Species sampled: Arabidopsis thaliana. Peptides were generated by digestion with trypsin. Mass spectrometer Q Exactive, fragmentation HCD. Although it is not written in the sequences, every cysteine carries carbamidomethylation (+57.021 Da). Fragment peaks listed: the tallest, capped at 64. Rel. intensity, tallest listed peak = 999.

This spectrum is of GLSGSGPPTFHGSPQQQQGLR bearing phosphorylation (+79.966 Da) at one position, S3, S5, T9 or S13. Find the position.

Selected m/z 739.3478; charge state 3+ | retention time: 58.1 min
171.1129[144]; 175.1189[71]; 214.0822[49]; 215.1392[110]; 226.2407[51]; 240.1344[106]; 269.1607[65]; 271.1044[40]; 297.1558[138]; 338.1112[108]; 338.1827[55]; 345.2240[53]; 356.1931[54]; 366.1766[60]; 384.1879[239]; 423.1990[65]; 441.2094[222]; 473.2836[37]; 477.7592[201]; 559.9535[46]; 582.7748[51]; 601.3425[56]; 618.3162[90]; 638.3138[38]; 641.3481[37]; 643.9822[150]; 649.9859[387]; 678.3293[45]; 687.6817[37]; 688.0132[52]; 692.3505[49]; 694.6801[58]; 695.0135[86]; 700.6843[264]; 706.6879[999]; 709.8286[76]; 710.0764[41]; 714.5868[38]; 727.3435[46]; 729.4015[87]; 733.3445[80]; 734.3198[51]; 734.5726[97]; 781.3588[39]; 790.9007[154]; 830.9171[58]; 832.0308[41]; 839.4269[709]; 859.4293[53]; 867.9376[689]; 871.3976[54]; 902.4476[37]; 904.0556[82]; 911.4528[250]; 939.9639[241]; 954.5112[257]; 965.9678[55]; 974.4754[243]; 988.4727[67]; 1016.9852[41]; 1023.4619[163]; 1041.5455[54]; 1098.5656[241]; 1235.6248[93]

Fits S3, not S5: b3 at 338.1112, y17²⁺ at 911.4528 and y18²⁺ at 939.9639. Compatible with y15²⁺ at 839.4269, y16²⁺ at 867.9376 and y17²⁺ at 911.4528: S3. Not compatible: T9. The site that agrees with y15²⁺ at 839.4269, y16²⁺ at 867.9376 and y17²⁺ at 911.4528 is S3 and not S13. So it is S3: GLS(+79.97)GSGPPTFHGSPQQQQGLR.

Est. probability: 99%
What each peak is:
| m/z | ion |
|---|---|
| 706.6879 | precursor-H3PO4³⁺ |
| 839.4269 | y15²⁺ |
| 867.9376 | y16²⁺ |
| 954.5112 | y8 |
| 911.4528 | y17²⁺ |
| 974.4754 | y19-H3PO4²⁺ |
| 1098.5656 | y10 |
| 939.9639 | y18²⁺ |
| 384.1879 | b5-H3PO4 |
| 441.2094 | b6-H3PO4 |
| 477.7592 | y8²⁺ |
| 1023.4619 | y19²⁺ |
| 790.9007 | y14²⁺ |
| 171.1129 | b2 |
| 297.1558 | b4-H3PO4 |
| 338.1112 | b3 |
| 240.1344 | b3-H3PO4 |
| 1235.6248 | y11 |
| 618.3162 | y11²⁺ |
| 729.4015 | y6 |
| 733.3445 | precursor-H2O³⁺ |
| 175.1189 | y1 |
| 830.9171 | y15-NH3²⁺ |
| 601.3425 | y5 |
| 1041.5455 | y9 |
| 859.4293 | y16-NH3²⁺ |
| 345.2240 | y3 |
| 582.7748 | b13-H3PO4²⁺ |
| 473.2836 | y4 |
| 902.4476 | y17-H2O²⁺ |